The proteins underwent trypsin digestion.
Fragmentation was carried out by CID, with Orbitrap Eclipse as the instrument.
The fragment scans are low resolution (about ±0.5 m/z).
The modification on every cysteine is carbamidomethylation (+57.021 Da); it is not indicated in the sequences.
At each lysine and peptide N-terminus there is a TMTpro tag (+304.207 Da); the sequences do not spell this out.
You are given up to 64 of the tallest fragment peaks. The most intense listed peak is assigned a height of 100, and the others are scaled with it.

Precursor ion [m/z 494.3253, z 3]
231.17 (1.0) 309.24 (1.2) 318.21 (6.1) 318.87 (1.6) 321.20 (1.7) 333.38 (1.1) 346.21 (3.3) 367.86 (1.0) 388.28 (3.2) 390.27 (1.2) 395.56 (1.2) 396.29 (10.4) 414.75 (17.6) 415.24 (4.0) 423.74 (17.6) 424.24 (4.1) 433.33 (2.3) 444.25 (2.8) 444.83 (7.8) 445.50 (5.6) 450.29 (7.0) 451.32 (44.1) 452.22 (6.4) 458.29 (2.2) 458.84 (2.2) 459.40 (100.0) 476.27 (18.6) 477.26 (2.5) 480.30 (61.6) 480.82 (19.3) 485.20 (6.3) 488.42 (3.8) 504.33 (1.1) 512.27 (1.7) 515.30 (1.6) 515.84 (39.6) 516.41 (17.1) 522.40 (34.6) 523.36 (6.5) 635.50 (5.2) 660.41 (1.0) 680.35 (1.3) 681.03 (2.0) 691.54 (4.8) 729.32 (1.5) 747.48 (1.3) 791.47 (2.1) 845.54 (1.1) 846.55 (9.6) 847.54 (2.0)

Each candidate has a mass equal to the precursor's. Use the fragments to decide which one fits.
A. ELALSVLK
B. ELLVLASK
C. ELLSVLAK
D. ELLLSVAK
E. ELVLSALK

(C)
b and y ions matched in the spectrum: 1 for A, 2 for B, 8 for C, 3 for D and 4 for E.

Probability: 99%
Explained peaks: 480.30: b6++, 451.32: y1, 515.84: b7++, 522.40: y2, 414.75: b5-H2O++, 423.74: b5++, 846.55: b5, 523.36: y2 iso1, 452.22: y1 iso1, 318.21: y3++, 635.50: y3, 488.42: precursor-H2O+++, 433.33: y1-H2O, 458.84: y6-H2O++, 847.54: b5 iso1